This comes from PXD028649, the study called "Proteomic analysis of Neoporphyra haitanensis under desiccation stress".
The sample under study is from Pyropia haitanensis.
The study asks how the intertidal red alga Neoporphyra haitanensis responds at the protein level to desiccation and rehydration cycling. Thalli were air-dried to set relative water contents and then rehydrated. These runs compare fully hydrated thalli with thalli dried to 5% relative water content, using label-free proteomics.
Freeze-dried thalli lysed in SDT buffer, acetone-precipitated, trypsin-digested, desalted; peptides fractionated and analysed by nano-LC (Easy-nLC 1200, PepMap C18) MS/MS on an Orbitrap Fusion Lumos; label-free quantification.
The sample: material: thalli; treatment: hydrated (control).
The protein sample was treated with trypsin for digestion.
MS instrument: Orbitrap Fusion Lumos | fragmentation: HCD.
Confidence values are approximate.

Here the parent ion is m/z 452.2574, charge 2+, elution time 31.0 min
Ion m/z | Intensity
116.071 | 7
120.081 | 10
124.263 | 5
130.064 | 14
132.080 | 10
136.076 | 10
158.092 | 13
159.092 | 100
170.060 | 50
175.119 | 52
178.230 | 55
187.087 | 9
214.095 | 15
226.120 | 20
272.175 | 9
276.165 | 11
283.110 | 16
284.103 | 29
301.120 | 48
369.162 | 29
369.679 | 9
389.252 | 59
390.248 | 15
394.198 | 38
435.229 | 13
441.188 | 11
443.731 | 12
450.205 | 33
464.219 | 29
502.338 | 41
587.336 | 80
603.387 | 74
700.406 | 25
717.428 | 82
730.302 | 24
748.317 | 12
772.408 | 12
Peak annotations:
- y1 +R, 175.119
- y2 +T, 276.165
- y3 +L, 389.252
- y4 +I, 502.338
- y5 +T, 603.387
- y6 +N, 717.428
- y1-NH3, 158.092
- y6-NH3, 700.406
- b2-NH3, 284.103
- imm. W, 159.092
Proposed sequence: WNTILTR
Assignment confidence: very high
PTMs: none
Monoisotopic mass: 902.4974 Da
Precursor mass error: +3.1 ppm
Backbone bonds with an ion: 6 of 6
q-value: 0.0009
Neutral mass: 902.500 Da